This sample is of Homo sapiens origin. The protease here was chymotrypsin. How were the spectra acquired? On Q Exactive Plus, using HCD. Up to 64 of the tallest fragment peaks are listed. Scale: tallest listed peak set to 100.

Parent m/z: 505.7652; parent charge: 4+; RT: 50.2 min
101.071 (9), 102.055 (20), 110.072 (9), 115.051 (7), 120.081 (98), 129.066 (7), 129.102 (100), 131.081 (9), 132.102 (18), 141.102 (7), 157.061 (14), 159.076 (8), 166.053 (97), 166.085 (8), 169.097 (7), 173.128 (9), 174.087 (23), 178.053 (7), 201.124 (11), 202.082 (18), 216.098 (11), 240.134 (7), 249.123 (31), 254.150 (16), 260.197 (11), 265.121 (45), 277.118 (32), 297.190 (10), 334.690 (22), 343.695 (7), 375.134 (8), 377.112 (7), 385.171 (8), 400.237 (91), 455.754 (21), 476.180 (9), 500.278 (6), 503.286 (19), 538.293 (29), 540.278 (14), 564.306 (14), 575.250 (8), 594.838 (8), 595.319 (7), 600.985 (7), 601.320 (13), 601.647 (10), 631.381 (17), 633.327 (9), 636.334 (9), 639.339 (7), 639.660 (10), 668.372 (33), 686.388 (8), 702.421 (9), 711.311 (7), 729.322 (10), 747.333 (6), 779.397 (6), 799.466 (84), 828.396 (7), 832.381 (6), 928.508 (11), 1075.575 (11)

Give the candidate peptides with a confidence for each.
NSQTAKDSIFEPAKGGEKL, probability 99%

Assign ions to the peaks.
m/z 101.071: imm(Q)
m/z 102.055: imm(E)
m/z 115.051: GG internal
m/z 120.081: imm(F)
m/z 132.102: y1
m/z 141.102: PA-CO internal
m/z 169.097: PA internal
m/z 173.128: SI-CO internal
m/z 174.087: a2
m/z 201.124: SI internal
m/z 202.082: b2
m/z 216.098: SQ internal
m/z 249.123: FE-CO internal
m/z 260.197: y2
m/z 277.118: FE internal
m/z 297.190: PAK internal
m/z 400.237: y8^2
m/z 455.754: y9-H2O^2
m/z 503.286: y5
m/z 538.293: y10^2
m/z 540.278: PAKGGE internal
m/z 564.306: y16^3
m/z 594.838: y11^2
m/z 631.381: y6
m/z 702.421: y7
m/z 799.466: y8
m/z 832.381: b8
m/z 928.508: y9
m/z 1075.575: y10

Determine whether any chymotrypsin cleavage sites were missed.
The enzyme failed to cut after F10, giving a count of 1.